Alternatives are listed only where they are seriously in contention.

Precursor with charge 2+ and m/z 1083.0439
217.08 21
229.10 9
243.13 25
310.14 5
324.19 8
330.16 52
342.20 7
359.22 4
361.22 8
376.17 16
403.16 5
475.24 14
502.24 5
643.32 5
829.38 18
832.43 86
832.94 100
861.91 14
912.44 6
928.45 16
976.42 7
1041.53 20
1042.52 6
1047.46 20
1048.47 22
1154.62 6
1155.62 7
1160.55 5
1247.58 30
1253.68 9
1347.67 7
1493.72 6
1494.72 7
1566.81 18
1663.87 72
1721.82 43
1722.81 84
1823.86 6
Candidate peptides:
  EIVC(+57.02)PPDTVILVADTFYGR - strong, 90%
PTMs: carbamidomethylation on C4; Error: -6.6 ppm; Share of listed intensity explained: 52%; Backbone bonds with an ion: 10 of 18; Protein's organism: Nezara viridula; Order not fixed by the main ion series: E1-I2, P6-T8, A13-D14, T15-R19
Assigned peaks:
243.13  b2
310.14  internal PPD
324.19  b3-H2O
342.20  b3
502.24  b4
643.32  y5
829.38  y7
832.43  y15^2
832.94  y15^2 iso1
912.44  y16^2
928.45  y8
1041.53  y9
1154.62  y10
1155.62  y10 iso1
1253.68  y11
1566.81  y14
1663.87  y15

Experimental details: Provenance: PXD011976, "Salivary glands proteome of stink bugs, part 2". Species sampled: Nezara viridula. Sample details: material: salivary glands; sex and stage: mature female; extract: soluble protein extract, trypsin digest. Peptides were generated by digestion with trypsin. Mass spectrometer used: Q Exactive Plus.